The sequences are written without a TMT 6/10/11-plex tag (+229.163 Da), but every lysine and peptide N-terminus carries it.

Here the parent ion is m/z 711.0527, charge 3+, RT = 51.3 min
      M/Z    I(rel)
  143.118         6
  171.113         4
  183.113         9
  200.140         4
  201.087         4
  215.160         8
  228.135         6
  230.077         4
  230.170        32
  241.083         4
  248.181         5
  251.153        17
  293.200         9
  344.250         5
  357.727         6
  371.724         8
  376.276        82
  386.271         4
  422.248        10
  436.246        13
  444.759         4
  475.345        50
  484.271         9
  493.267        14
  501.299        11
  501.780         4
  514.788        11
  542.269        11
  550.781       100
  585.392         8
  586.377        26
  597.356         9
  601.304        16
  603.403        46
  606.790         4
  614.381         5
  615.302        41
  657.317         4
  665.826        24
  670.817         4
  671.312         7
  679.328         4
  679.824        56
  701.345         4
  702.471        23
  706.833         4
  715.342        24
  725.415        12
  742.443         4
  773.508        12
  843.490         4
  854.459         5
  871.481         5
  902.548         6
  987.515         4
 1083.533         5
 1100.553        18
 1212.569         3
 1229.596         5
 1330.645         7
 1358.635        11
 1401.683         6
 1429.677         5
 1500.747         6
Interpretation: RDIQENDEEAVQVK
Estimated probability: 99%
Alternatives: -
Molecular formula: C84[13C]8H153N23[15N]2O32 | Monoisotopic mass: 2130.1323 Da | Precursor mass error: +1.9 ppm | Explained intensity: 82% | Backbone bonds with an ion: 13 of 13 | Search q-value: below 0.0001 | Protein: 26S proteasome non-ATPase regulatory subunit 11 (PSMD11, O00231) | Order not shown by the fragments: none
Fragment ions: 143.118 -> internal AV-CO, 171.113 -> internal AV, 200.140 -> internal VQ-CO, 201.087 -> internal EA, 228.135 -> internal VQ, 230.077 -> internal ND, 230.170 -> cleaved tag, 251.153 -> b2++, 371.724 -> b4++, 376.276 -> y1+, 386.271 -> b1+, 436.246 -> b5++, 475.345 -> y2+, 484.271 -> b2-NH3+, 493.267 -> b6++, 501.299 -> b2+, 542.269 -> b7-NH3++, 550.781 -> b7++, 585.392 -> y3-H2O+, 597.356 -> b3-NH3+, 603.403 -> y3+, 606.790 -> b8-NH3++, 614.381 -> b3+, 615.302 -> b8++, 670.817 -> b9-H2O++, 671.312 -> b9-NH3++, 679.824 -> b9++, 702.471 -> y4+, 706.833 -> b10-NH3++, 715.342 -> b10++, 725.415 -> b4-NH3+, 742.443 -> b4+, 773.508 -> y5+, 843.490 -> a5+, 854.459 -> b5-NH3+, 871.481 -> b5+, 902.548 -> y6+, 1083.533 -> b7-NH3+, 1100.553 -> b7+, 1212.569 -> b8-NH3+, 1229.596 -> b8+, 1330.645 -> a9+, 1358.635 -> b9+, 1401.683 -> a10+, 1429.677 -> b10+, 1500.747 -> y11-NH3+

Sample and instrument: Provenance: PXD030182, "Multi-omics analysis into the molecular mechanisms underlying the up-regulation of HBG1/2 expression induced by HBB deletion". organism=Homo sapiens. Sample conditions: strain: HUDEP2; material: cells; mixed conditions: wild type and HBB knockout. The digesting enzyme was trypsin. Mass spectrometer: LTQ Orbitrap. Fragmentation method: HCD.